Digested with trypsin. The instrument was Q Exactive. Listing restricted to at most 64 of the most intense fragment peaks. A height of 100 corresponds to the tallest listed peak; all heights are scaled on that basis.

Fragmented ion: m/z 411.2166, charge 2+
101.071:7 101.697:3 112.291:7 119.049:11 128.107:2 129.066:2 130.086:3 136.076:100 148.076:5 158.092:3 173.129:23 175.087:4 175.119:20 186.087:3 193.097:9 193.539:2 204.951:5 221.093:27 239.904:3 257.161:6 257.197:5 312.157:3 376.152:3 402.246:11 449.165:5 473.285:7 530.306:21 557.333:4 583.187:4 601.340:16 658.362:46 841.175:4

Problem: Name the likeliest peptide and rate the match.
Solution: YGAGAGAVR
P(correct): 0.99
Next best: none in contention

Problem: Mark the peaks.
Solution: imm. Y 136.076; y8 658.362; b2 221.093; y6 530.306; y1 175.119; y7 601.340; y4 402.246; a2 193.097; internal GA-CO 101.071; y5 473.285; y2-NH3 257.161; y1-NH3 158.092; internal GAG 186.087; internal GA 129.066

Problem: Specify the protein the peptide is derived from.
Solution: 8-amino-7-ketopelargonate synthase (HMPREF9195_00876, A0AA87NRD8, Treponema medium), residues 72 to 80 (shared; other genes: 1).

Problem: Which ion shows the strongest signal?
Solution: m/z: 136.076 | Ion: imm. Y | Description: the immonium ion of tyrosine